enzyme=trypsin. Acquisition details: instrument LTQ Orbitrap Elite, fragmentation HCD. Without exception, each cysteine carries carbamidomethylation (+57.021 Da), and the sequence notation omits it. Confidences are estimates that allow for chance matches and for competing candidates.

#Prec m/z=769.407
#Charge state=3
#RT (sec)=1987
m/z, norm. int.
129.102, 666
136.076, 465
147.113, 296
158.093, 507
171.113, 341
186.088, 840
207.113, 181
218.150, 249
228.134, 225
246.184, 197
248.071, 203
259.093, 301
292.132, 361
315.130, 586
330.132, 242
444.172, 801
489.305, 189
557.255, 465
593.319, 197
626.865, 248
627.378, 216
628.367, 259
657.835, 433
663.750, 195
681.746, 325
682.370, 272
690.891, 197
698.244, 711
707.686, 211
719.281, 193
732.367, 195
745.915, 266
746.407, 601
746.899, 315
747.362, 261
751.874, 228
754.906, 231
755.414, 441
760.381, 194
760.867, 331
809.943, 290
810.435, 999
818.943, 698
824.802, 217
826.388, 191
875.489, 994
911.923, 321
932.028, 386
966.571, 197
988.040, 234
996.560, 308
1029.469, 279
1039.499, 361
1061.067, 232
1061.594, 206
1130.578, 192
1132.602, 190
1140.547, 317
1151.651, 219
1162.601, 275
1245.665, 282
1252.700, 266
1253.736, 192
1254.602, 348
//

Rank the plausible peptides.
{"NAEEIIQQQTGGAHAAVVTAVAK": "99%"}

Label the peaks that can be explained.
129.102 [y1-H2O], 147.113 [y1], 158.093 [a2], 171.113 [internal-AV], 186.088 [b2], 218.150 [y2], 259.093 [internal-EE], 315.130 [b3], 330.132 [internal-AEE], 444.172 [b4], 489.305 [y5], 557.255 [b5], 626.865 [y14 2+], 682.370 [y15-NH3 2+], 690.891 [y15 2+], 745.915 [y16-H2O 2+], 746.407 [y16-NH3 2+], 754.906 [y16 2+], 809.943 [y17-H2O 2+], 810.435 [y17-NH3 2+], 818.943 [y17 2+], 875.489 [y18 2+], 932.028 [y19 2+], 966.571 [y10], 988.040 [y20-NH3 2+], 996.560 [y20 2+], 1061.067 [y21 2+], 1151.651 [y13], 1252.700 [y14]

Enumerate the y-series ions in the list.
y1, y2, y5, y10, y13, y14, y15, y16, y17, y18, y19, y20 and y21.

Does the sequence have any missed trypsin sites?
No.

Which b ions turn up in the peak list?
b2, b3, b4 and b5.